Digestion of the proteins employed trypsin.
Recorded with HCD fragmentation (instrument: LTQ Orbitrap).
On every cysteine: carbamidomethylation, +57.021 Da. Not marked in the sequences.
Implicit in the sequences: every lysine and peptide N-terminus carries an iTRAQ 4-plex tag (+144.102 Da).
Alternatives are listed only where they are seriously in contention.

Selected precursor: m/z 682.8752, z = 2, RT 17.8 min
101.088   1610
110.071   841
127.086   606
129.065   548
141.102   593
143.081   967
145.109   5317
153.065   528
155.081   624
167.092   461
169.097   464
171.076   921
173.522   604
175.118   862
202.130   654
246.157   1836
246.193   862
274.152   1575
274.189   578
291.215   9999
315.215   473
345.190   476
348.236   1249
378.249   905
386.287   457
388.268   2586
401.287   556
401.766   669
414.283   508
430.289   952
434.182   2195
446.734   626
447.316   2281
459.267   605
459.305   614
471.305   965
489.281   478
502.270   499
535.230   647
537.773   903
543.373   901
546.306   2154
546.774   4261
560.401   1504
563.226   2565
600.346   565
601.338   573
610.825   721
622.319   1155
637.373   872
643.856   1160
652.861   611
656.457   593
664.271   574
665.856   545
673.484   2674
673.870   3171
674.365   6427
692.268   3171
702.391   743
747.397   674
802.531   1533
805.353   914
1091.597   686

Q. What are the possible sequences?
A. ECEEIIRK
Confidence in the match: near certain

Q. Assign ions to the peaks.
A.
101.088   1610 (?)
110.071   841 (?)
127.086   606 (?)
129.065   548 (?)
141.102   593 (?)
143.081   967 (?)
145.109   5317 (cleaved tag)
153.065   528 (?)
155.081   624 (?)
167.092   461 (?)
169.097   464 (?)
171.076   921 (?)
173.522   604 (?)
175.118   862 (?)
202.130   654 (?)
246.157   1836 (a1)
246.193   862 (?)
274.152   1575 (b1)
274.189   578 (y1-17)
291.215   9999 (y1)
315.215   473 (?)
345.190   476 (?)
348.236   1249 (?)
378.249   905 (?)
386.287   457 (?)
388.268   2586 (?)
401.287   556 (?)
401.766   669 (y5^2)
414.283   508 (?)
430.289   952 (y2-17)
434.182   2195 (b2)
446.734   626 (?)
447.316   2281 (y2)
459.267   605 (?)
459.305   614 (?)
471.305   965 (?)
489.281   478 (?)
502.270   499 (?)
535.230   647 (a3)
537.773   903 (b7^2)
543.373   901 (y3-17)
546.306   2154 (y7^2)
546.774   4261 (?)
560.401   1504 (y3)
563.226   2565 (b3)
600.346   565 (?)
601.338   573 (?)
610.825   721 (?)
622.319   1155 (?)
637.373   872 (?)
643.856   1160 (?)
652.861   611 (?)
656.457   593 (y4-17)
664.271   574 (a4)
665.856   545 (?)
673.484   2674 (y4)
673.870   3171 (p-18^2)
674.365   6427 (p-17^2)
692.268   3171 (b4)
702.391   743 (?)
747.397   674 (?)
802.531   1533 (y5)
805.353   914 (b5)
1091.597   686 (y7)

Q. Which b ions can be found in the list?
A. b1, b2, b3, b4, b5 and b7.